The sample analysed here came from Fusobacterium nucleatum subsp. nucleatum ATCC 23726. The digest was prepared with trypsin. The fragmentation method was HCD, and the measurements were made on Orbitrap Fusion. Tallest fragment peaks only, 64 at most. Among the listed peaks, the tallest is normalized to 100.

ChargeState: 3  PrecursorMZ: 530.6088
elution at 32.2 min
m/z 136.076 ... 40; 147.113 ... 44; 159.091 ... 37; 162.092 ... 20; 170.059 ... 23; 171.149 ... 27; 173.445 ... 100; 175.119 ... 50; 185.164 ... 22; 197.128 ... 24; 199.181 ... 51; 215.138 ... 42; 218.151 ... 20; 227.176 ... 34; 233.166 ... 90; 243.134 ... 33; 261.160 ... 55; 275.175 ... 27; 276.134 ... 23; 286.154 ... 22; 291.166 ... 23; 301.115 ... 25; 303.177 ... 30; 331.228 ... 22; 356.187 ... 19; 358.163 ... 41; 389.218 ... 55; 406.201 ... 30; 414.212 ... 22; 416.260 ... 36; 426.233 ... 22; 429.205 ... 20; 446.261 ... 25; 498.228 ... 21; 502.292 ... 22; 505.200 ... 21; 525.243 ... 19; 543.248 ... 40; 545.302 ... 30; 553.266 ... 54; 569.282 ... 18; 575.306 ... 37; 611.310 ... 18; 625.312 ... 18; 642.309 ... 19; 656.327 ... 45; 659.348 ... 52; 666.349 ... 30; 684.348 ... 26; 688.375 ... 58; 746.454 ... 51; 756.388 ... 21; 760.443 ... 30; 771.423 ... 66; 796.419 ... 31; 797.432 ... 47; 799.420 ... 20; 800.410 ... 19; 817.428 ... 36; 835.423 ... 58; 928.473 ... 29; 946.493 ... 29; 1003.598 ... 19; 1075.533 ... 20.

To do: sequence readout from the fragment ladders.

A neutral mass of 1588.805 Da follows from the precursor at m/z 530.6088 with charge 3+.

y series, C-terminal end first, starting from the mass of water plus a proton (19.018):
y1 147.113: +128.095 = K
y2 218.151: +71.038 = A
y3 331.228: +113.077 = L/I
y4 446.261: +115.033 = D
y5 575.306: +129.045 = E
y7 835.423: +260.117 = a gap (could be L/I + M(+15.99), or P + Y, in either order)
The last y ion falls 754.39 short of MH+, which corresponds to a gap, left open

b fragments, read from the N-terminus, starting with one proton (1.007):
b2 243.134: +242.127 = a gap (could be E + L/I, or K + N, in either order)
b3 358.163: +115.029 = D
b4 429.205: +71.042 = A
b5 543.248: +114.043 = N
b6 656.327: +113.079 = L/I

Across the two ladders, b 656.327 to the complement of y 835.423: 99.07 = V

Reading, N- to C-terminus: <242.127>DANLV<260.117>EDLAK (unresolved stretches are given as masses). L = Leu or Ile.

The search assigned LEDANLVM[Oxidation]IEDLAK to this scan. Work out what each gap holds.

242.127 Da is LE, whose residues add up to 242.127.
260.117 Da is M[Oxidation]I, whose residues add up to 260.119.
Peptide mass: 1588.802 Da (calculated).

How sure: very strong
Explained peaks: 147.113: y1; 218.151: y2; 331.228: y3; 446.261: y4; 575.306: y5; 835.423: y7; 243.134: b2; 358.163: b3; 429.205: b4; 543.248: b5; 656.327: b6; 771.423: y7-CH4SO; 817.428: y7-H2O; 215.138: a2; 301.115: DAN internal; 505.200: M[Oxidation]IED internal